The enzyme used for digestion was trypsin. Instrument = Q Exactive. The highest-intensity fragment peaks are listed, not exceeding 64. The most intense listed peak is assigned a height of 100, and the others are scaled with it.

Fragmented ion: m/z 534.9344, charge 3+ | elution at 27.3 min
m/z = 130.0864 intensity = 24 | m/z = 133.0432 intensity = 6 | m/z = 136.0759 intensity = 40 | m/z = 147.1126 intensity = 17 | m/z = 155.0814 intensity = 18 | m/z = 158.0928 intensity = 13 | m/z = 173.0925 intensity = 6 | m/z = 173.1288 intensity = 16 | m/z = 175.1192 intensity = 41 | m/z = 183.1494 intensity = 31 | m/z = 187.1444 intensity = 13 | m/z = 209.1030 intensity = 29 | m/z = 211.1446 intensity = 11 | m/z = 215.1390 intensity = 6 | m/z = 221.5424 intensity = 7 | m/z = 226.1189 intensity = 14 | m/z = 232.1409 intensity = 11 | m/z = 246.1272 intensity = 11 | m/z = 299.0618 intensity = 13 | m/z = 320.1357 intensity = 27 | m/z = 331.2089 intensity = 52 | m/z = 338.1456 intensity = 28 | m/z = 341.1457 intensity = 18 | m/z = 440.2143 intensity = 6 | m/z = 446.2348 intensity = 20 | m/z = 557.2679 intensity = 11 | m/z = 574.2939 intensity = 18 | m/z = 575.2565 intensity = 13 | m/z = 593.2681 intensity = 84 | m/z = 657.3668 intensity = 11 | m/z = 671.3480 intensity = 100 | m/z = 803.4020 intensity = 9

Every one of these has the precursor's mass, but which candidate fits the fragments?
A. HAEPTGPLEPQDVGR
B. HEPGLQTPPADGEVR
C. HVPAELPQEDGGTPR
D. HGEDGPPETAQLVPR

HAEPTGPLEPQDVGR, listed as A. Counting the matched b and y ions gives 10 for A, 1 for B, 1 for C and 1 for D.

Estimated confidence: near certain, 99%
Peak annotations:
155.0814 → internal GP
158.0928 → y1-NH3
175.1192 → y1
183.1494 → internal PL-CO
209.1030 → b2
211.1446 → internal PL
226.1189 → internal PQ
232.1409 → y2
320.1357 → b3-H2O
331.2089 → y3
338.1456 → b3
341.1457 → internal PQD
440.2143 → internal PQDV
446.2348 → y4
557.2679 → y5-NH3
574.2939 → y5
575.2565 → b6-H2O
593.2681 → b6
671.3480 → y6
803.4020 → b8